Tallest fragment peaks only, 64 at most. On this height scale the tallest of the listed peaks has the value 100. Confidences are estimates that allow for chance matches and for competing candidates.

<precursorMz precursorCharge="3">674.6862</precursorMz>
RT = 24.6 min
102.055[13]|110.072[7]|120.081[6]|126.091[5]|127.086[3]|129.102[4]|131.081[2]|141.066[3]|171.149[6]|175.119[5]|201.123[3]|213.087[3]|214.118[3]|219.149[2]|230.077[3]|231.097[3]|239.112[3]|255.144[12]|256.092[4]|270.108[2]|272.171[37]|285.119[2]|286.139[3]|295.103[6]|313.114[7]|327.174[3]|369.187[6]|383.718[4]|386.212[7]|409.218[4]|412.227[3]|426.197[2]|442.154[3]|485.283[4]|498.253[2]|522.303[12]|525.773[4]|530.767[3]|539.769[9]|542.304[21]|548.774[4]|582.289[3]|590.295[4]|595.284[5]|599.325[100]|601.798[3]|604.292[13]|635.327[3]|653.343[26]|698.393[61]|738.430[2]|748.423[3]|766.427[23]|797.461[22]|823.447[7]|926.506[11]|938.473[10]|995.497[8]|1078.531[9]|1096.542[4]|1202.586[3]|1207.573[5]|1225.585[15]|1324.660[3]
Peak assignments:
y1 +R 175.119
y2 +P 272.171
y3 +N 386.212
y4 +V 485.283
y5 +G 542.304
y6 +G 599.325
y7 +V 698.393
y8 +V 797.461
y9 +E 926.506
b2 +HT 239.112
b3 +K(ac) 409.218
b4 +L 522.303
b5 +M 653.343
b5^2 327.174
b6 +L 766.427
b6^2 383.718
b7 +G 823.447
b7^2 412.227
b8 +D 938.473
b9 +G 995.497
b9^2 498.253
b10 +T 1096.542
b10^2 548.774
b11 +E 1225.585
b12 +V 1324.660
y2-17 255.144
y3-17 369.187
b5-18 635.327
b6-18 748.423
b10-18 1078.531
b10-18^2 539.769
b11-18 1207.573
b11-18^2 604.292
a6 738.430
int TE-18 213.087
int VN 214.118
int GDG 230.077
int TE 231.097
int LGD 286.139
imm E 102.055
imm H 110.072
imm K(ac)-17 126.091
Sequence: HTK(ac)LMLGDGTEVVGGVNPR
Match confidence: 99%
Formula: C86H144N26O28S; Monoisotopic mass: 2021.0364 Da; Precursor error: +0.2 ppm; Bond coverage: 17 of 18; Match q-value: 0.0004; Neutral mass: 2021.037 Da

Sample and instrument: The biological source of the sample is Streptomyces coelicolor. Experimental condition: strain: M145; material: mycelium cells; medium: TSB with 50 mM glucose; time: log phase, 2 days. Protease: trypsin. Fragmentation was carried out by HCD, with Q Exactive HF-X as the instrument.